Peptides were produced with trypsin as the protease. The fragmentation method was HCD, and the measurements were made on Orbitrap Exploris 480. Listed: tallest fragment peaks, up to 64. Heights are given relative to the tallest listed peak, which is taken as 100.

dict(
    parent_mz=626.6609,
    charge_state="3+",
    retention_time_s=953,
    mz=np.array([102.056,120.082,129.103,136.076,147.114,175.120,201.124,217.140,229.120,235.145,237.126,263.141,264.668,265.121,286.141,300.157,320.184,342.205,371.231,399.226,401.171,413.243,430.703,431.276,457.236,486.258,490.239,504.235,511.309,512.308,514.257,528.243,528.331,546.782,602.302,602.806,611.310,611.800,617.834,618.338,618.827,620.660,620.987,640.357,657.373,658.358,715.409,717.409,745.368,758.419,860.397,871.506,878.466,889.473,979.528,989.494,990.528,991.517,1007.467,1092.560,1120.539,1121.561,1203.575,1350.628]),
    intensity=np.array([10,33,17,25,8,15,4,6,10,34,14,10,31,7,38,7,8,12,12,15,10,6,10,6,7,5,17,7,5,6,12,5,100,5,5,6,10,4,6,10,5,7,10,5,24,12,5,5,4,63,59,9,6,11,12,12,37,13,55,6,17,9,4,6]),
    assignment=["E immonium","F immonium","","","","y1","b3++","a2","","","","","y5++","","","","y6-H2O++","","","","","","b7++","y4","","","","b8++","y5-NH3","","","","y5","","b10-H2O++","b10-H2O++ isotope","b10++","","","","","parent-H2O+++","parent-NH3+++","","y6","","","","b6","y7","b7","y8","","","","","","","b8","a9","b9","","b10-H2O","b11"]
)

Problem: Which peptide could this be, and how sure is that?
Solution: MIRQESDFLTEPAGKR (near certain)

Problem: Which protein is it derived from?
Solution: Bifunctional enzyme IspD/IspF (ispDF, A0A8S0W1W6), residues 283 to 298.